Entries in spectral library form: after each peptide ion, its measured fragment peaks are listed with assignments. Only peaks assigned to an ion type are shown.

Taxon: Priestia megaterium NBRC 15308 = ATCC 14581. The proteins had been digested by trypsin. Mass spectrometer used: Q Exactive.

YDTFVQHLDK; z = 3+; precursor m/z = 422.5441
m=88.040 h=13 "imm(D)"
m=101.071 h=51 "imm(Q)"
m=110.071 h=117 "imm(H)"
m=120.081 h=451 "imm(F)"
m=129.102 h=114 "y1-H2O"
m=130.086 h=100 "y1-NH3"
m=136.076 h=999 "imm(Y)"
m=147.113 h=98 "y1"
m=189.087 h=58 "internal DT-CO"
m=199.071 h=26 "internal DT-H2O"
m=217.080 h=20 "internal DT"
m=221.128 h=198 "internal TF-CO"
m=223.155 h=37 "internal HL-CO"
m=228.134 h=15 "internal VQ"
m=231.113 h=16 "internal TF-H2O"
m=249.123 h=35 "internal TF"
m=251.103 h=59 "a2"
m=251.150 h=95 "internal HL"
m=262.140 h=49 "y2"
m=279.097 h=44 "b2"
m=357.214 h=16 "y3-H2O"
m=361.199 h=16 "y6-H2O²⁺"
m=365.192 h=47 "internal VQH"
m=366.176 h=36 "internal HLD"
m=375.225 h=39 "y3"
m=379.209 h=13 "internal QHL"
m=478.274 h=16 "internal VQHL"
m=494.269 h=14 "y8²⁺"
m=512.281 h=61 "y4"
m=622.329 h=26 "y5-H2O"
m=623.314 h=64 "y5-NH3"
m=640.337 h=12 "y5"
m=739.407 h=53 "y6"
Est. probability: 0.99

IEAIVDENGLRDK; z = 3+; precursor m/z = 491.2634
m=102.055 h=133 "imm(E)"
m=112.088 h=31 "imm(R-NH3)"
m=129.102 h=625 "y1-H2O"
m=130.086 h=373 "y1-NH3"
m=147.113 h=451 "y1"
m=215.139 h=999 "a2"
m=225.123 h=36 "b2-H2O"
m=243.134 h=563 "b2"
m=296.161 h=77 "b3-H2O"
m=314.171 h=225 "b3"
m=418.242 h=43 "y3"
m=473.733 h=79 "y8²⁺"
m=588.344 h=130 "y5"
m=702.389 h=192 "y6"
m=813.423 h=50 "y7-H2O"
m=831.429 h=354 "y7"
m=929.430 h=81 "y8-NH3"
m=946.455 h=448 "y8"
m=1027.511 h=56 "y9-H2O"
m=1045.524 h=399 "y9"
Est. probability: 0.99

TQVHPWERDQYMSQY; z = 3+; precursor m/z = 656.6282
m=136.076 h=999 "imm(Y)"
m=182.081 h=682 "y1"
m=212.103 h=39 "b2-H2O"
m=213.087 h=25 "b2-NH3"
m=230.113 h=758 "b2"
m=292.129 h=192 "y2-H2O"
m=293.112 h=317 "y2-NH3"
m=311.172 h=24 "b3-H2O"
m=329.182 h=182 "b3"
m=365.190 h=31 "internal QVH"
m=380.145 h=125 "y3-NH3"
m=438.245 h=226 "a4"
m=448.228 h=49 "b4-H2O"
m=466.241 h=337 "b4"
m=569.281 h=56 "internal PWER"
m=630.303 h=24 "b10-H2O²⁺"
m=684.311 h=199 "internal PWERD"
m=812.367 h=239 "internal PWERDQ"
m=1149.544 h=166 "b9"
m=1249.609 h=97 "a10"
m=1277.602 h=659 "b10"
m=1412.667 h=244 "a11"
m=1422.646 h=28 "b11-H2O"
m=1440.660 h=364 "b11"
m=1571.702 h=66 "b12"
m=1640.728 h=75 "b13-H2O"
Est. probability: 0.99

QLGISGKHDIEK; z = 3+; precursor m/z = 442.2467
m=101.071 h=41 "a1"
m=101.107 h=23 "imm(K)"
m=102.055 h=39 "imm(E)"
m=110.071 h=316 "imm(H)"
m=129.102 h=999 "y1-H2O"
m=130.086 h=462 "y1-NH3"
m=147.113 h=374 "y1"
m=214.154 h=90 "a2"
m=224.139 h=181 "b2-H2O"
m=225.122 h=103 "b2-NH3"
m=258.145 h=195 "y2-H2O"
m=276.155 h=62 "y2"
m=281.160 h=92 "b3-H2O"
m=321.165 h=45 "y5²⁺"
m=366.177 h=78 "internal HDI"
m=389.239 h=70 "y3"
m=394.244 h=54 "b4-H2O"
m=413.724 h=28 "y7²⁺"
m=459.740 h=52 "b9-H2O²⁺"
m=460.232 h=18 "b9-NH3²⁺"
m=495.220 h=69 "internal HDIE"
m=504.267 h=84 "y4"
m=542.292 h=25 "y10²⁺"
m=623.309 h=40 "y5-H2O"
m=641.326 h=106 "y5"
m=826.438 h=21 "y7"
m=913.471 h=216 "y8"
Est. probability: 0.99

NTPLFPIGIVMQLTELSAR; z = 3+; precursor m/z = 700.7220
m=175.119 h=373 "y1"
m=188.103 h=222 "a2"
m=216.098 h=122 "b2"
m=229.131 h=61 "y2-NH3"
m=246.156 h=159 "y2"
m=268.165 h=240 "internal PIG"
m=333.188 h=250 "y3"
m=344.200 h=116 "internal IVM"
m=358.212 h=158 "internal PLF"
m=381.251 h=242 "internal PIGI"
m=426.234 h=48 "b4"
m=446.272 h=503 "y4"
m=480.318 h=95 "internal PIGIV"
m=555.287 h=58 "b5-H2O"
m=556.279 h=41 "b5-NH3"
m=557.306 h=45 "y5-H2O"
m=575.315 h=304 "y5"
m=611.359 h=39 "internal PIGIVM"
m=625.369 h=129 "internal PLFPIG"
m=676.361 h=999 "y6"
m=771.432 h=42 "y7-H2O"
m=789.447 h=565 "y7"
m=899.495 h=63 "y8-H2O"
m=900.484 h=183 "y8-NH3"
m=917.510 h=409 "y8"
m=935.543 h=69 "b9-H2O"
m=936.517 h=75 "b9-NH3"
m=1048.546 h=351 "y9"
m=1147.608 h=148 "y10"
m=1317.715 h=90 "y12"
Est. probability: 0.99

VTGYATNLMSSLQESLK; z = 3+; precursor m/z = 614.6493
m=129.102 h=246 "y1-H2O"
m=130.086 h=145 "y1-NH3"
m=136.076 h=999 "imm(Y)"
m=147.113 h=264 "y1"
m=155.082 h=43 "internal AT-H2O"
m=173.093 h=34 "internal AT"
m=173.128 h=382 "a2"
m=175.071 h=31 "internal SS"
m=183.113 h=116 "b2-H2O"
m=193.097 h=112 "internal GY-CO"
m=198.087 h=49 "internal TN-H2O"
m=200.139 h=82 "internal NL-CO"
m=201.123 h=297 "b2"
m=207.113 h=562 "internal YA-CO"
m=216.098 h=52 "internal TN"
m=221.091 h=105 "internal GY"
m=228.133 h=87 "internal NL"
m=235.107 h=136 "internal YA"
m=240.097 h=42 "internal QE-H2O"
m=240.134 h=73 "b3-H2O"
m=242.150 h=112 "internal LQ"
m=258.109 h=102 "internal QE"
m=260.197 h=136 "y2"
m=287.137 h=67 "internal ATN"
m=292.129 h=63 "internal GYA"
m=311.171 h=44 "internal TNL-H2O"
m=322.139 h=84 "internal TGY"
m=327.130 h=73 "internal QES-H2O"
m=329.183 h=68 "internal TNL"
m=345.140 h=41 "internal QES"
m=347.229 h=256 "y3"
m=393.175 h=49 "internal TGYA"
m=400.219 h=46 "internal ATNL"
m=476.272 h=172 "y4"
m=575.282 h=48 "b6-H2O"
m=586.317 h=85 "y5-H2O"
m=587.303 h=179 "y5-NH3"
m=604.330 h=167 "y5"
m=689.326 h=65 "b7-H2O"
m=707.335 h=135 "b7"
m=717.414 h=179 "y6"
m=802.413 h=30 "b8-H2O"
m=804.443 h=227 "y7"
m=820.422 h=50 "b8"
m=873.467 h=37 "y8-H2O"
m=891.477 h=647 "y8"
m=1004.514 h=31 "y9-H2O"
Est. probability: 0.98